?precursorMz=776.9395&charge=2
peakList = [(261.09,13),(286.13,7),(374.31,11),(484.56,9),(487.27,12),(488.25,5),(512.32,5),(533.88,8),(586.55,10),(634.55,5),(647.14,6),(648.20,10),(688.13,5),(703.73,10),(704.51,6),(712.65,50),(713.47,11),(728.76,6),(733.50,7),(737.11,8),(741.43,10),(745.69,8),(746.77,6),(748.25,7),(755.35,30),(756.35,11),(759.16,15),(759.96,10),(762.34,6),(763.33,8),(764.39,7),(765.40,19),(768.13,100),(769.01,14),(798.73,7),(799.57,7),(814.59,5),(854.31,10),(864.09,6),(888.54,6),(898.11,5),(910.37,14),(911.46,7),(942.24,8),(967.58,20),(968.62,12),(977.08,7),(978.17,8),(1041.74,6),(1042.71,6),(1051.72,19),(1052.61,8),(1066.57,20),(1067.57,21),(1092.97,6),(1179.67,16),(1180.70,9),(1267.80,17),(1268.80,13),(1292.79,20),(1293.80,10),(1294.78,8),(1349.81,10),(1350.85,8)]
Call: ERPEAGDVIVLLGGK (confidence 99%)
Chemical formula: C68H117N19O22
Theoretical neutral mass: 1551.8621 Da
Matched intensity: 58%
Cleavages seen: 10 of 14
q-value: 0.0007
Neutral mass: 1551.864 Da
Order not shown by the fragments: P3-E4, A5-D7, G14-K15
Assignments: y3 = 261.09, b2 = 286.13, y4 = 374.31, y5 = 487.27, y5 iso1 = 488.25, b4 = 512.32, b10 2+ = 533.88, y6 = 586.55, y13 2+ = 634.55, y14 2+ = 712.65, b7 = 755.35, b7 iso1 = 756.35, precursor-H2O 2+ = 768.13, y8 = 798.73, b8 = 854.31, b9 = 967.58, b9 iso1 = 968.62, y11 = 1041.74, b10 = 1066.57, b11 = 1179.67, b11 iso1 = 1180.70, y13 = 1267.80, y13 iso1 = 1268.80, b12 = 1292.79, b12 iso1 = 1293.80, b13 = 1349.81, b13 iso1 = 1350.85

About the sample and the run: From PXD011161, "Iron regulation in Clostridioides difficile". The material is from Clostridioides difficile 050-P50-2011. Conditions of this sample: material: cells (cytoplasmic proteome); genotype: wild type; treatment: high iron; dose: 15 µM iron; time: exponential growth phase; medium: Clostridium difficile minimal medium (CDMM). Digestion enzyme: trypsin. Run on LTQ Orbitrap Elite, fragmented with CID. Fragment masses are of low resolution, good to about 0.5 m/z.